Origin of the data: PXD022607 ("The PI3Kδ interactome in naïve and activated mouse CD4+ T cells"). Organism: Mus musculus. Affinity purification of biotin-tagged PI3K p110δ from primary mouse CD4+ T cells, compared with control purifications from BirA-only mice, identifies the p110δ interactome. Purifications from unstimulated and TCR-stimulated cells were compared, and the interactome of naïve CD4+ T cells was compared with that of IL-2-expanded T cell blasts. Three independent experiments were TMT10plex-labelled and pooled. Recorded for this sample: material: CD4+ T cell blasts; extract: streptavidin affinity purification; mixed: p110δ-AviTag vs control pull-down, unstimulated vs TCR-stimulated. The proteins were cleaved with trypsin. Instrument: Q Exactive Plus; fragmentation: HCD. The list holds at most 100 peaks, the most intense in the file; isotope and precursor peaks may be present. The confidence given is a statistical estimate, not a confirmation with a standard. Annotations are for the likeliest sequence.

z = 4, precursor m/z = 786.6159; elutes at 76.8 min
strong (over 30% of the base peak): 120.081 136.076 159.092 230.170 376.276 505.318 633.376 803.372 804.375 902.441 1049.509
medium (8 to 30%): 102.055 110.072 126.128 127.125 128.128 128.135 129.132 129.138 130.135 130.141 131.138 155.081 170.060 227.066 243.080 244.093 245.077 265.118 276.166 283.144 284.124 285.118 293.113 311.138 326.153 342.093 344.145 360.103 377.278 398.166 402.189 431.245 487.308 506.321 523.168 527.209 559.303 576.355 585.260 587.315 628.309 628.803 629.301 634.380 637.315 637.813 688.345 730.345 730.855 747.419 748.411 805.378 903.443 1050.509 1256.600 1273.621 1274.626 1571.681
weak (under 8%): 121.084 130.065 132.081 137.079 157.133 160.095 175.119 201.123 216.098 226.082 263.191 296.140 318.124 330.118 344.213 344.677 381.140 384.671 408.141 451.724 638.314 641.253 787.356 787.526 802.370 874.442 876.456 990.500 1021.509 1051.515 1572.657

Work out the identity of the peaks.
b5+ = 803.372, immonium F = 120.081, immonium Y = 136.076, b6+ = 902.441, immonium W = 159.092, y1+ = 376.276, y2+ = 505.318, y4+ = 633.376, b7+ = 1049.509, b5+ 13C = 804.375, cleaved tag = 230.170, y10++ = 637.315, b6+ 13C = 903.443, tag reporter = 128.135, y10++ 13C = 637.813, y5+ = 747.419, b7+ 13C = 1050.509, tag reporter = 126.128, y3+ = 576.355, tag reporter = 130.135, internal-PGE = 284.124, tag reporter = 128.128, tag reporter = 130.141, tag reporter = 131.138, internal-FY-CO = 283.144, tag reporter = 127.125, internal-YE = 293.113, tag reporter = 129.132, b3+ = 559.303, tag reporter = 129.138, internal-PG = 155.081, y10+ = 1273.621, y10-NH3++ = 628.803, immonium E = 102.055, internal-PGENE = 527.209, internal-EDD-H2O = 342.093, internal-YE-CO = 265.118, y10-NH3++ 13C = 629.301, y10+ 13C = 1274.626, internal-EDD = 360.103, internal-YEDD = 523.168, internal-PGEN = 398.166, y1+ 13C = 377.278, y4+ 13C = 634.380, internal-ED = 245.077, b4+ = 688.345, b5+ 13C2 = 805.378, internal-ED-H2O = 227.066, y2-H2O+ = 487.308, internal-EDV = 344.145, y10-H2O++ = 628.309, internal-EN = 244.093, b2+ = 431.245, y10-NH3+ = 1256.600, y2+ 13C = 506.321, internal-FY = 311.138, b11+ = 1571.681, y10++ 13C2 = 638.314, immonium W 13C = 160.095, b7+ 13C2 = 1051.515, internal-EN-H2O = 226.082, internal-YED = 408.141, b1+ = 344.213, y6+ = 876.456, immonium Y 13C = 137.079, y7+ = 990.500, internal-PGENEN = 641.253, a6+ = 874.442, a7+ = 1021.509, immonium F 13C = 121.084, internal-SQ = 216.098

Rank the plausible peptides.
(+229.16)-NSQEDVFYEDDIWPGENENGAEK(+229.16) [very high]